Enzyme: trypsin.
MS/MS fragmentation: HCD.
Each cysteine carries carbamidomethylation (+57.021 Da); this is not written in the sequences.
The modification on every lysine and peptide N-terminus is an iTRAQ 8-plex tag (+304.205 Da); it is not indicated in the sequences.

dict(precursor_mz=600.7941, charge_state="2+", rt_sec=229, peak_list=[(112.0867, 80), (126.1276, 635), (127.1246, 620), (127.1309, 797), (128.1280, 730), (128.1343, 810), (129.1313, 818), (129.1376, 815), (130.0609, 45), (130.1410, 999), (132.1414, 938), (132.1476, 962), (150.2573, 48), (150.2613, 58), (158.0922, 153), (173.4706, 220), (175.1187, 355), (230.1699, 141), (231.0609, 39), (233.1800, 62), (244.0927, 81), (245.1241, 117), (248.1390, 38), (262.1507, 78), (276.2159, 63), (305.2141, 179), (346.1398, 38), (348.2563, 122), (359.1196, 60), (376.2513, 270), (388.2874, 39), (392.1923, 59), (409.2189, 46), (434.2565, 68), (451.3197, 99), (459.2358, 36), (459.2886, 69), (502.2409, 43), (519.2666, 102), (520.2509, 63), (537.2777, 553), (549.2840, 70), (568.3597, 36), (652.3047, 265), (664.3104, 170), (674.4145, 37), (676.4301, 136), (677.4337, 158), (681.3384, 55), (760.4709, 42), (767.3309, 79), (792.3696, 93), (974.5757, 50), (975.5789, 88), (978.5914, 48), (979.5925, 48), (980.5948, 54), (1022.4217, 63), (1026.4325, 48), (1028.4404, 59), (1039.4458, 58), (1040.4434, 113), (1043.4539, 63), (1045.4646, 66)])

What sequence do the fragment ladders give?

Since the precursor at m/z 600.7941 has charge 2+, its neutral mass is 1199.574 Da.

Reading the y ions from the C-terminus, with water plus a proton (19.018) as the start:
y1 175.1187: +156.1009 = R
y2 262.1507: +87.0320 = S
y3 409.2189: +147.0682 = F
y4 537.2777: +128.0588 = Q
y5 652.3047: +115.0270 = D
y6 767.3309: +115.0262 = D
Interval from the last y ion to the full peptide (MH+): 433.25 = E with the terminal +304.21

b series (read from the N-terminus; start 1.007, a proton):
b1 434.2565: +433.2492 = E with the terminal +304.21
b2 549.2840: +115.0275 = D
b3 664.3104: +115.0264 = D
b4 792.3696: +128.0592 = Q
From the last b ion to the whole peptide (MH+, less water): 390.20 = a gap (residues unknown)

matched_peptide = EDDQFSR; calculated_mass = 1199.573 Da.

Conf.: high, 99%
Annotated peaks: 112.0867 [immonium R-NH3] | 158.0922 [y1-NH3] | 175.1187 [y1] | 245.1241 [y2-NH3] | 262.1507 [y2] | 305.2141 [whole tag] | 392.1923 [y3-NH3] | 409.2189 [y3] | 434.2565 [b1] | 519.2666 [y4-H2O] | 520.2509 [y4-NH3] | 537.2777 [y4] | 549.2840 [b2] | 652.3047 [y5] | 664.3104 [b3] | 767.3309 [y6] | 792.3696 [b4]